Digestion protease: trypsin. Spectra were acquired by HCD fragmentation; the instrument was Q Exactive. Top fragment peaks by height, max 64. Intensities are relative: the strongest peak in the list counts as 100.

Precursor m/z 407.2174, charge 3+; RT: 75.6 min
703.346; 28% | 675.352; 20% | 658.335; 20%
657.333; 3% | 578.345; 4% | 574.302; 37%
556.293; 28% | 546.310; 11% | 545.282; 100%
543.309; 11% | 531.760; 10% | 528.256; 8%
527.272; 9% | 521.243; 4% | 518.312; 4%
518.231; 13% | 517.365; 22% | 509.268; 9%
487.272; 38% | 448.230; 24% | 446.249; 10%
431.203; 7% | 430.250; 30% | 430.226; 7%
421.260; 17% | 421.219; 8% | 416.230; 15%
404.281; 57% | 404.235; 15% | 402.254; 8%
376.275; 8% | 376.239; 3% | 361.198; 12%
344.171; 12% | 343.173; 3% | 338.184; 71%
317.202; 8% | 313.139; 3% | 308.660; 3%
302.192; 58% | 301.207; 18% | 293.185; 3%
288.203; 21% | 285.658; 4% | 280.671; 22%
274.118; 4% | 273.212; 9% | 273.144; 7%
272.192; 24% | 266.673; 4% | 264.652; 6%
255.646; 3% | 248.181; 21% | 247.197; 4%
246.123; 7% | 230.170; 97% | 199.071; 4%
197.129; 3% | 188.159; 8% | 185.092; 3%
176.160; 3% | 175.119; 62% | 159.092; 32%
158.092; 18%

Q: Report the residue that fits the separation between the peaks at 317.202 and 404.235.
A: Here the gap is 87.033, a match for serine (S) with its residue mass of 87.032.

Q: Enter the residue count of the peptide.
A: Length: 8 residues.

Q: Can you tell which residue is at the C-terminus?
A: The residue is arginine (R).

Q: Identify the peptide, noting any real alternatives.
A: [TMT6plex]-SSRDPSWR
Reliability: 99%
Lower-ranked matches: none

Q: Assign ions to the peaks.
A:
158.092	y1-NH3
159.092	imm(W)
175.119	y1
185.092	internal PS
230.170	cleaved tag
246.123	internal SW-CO
273.144	y4(2+)
274.118	internal SW
280.671	b3(2+)
317.202	b1
338.184	b4(2+)
344.171	y2-NH3
361.198	y2
376.239	a2
404.235	b2
421.219	b6-H2O(2+)
430.226	b6(2+)
431.203	y3-NH3
448.230	y3
527.272	y4-H2O
528.256	y4-NH3
543.309	b3-NH3
545.282	y4
658.335	b4-NH3

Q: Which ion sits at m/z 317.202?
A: m/z 317.202 is labelled b1, which refers to the first residue (S), charge 1+.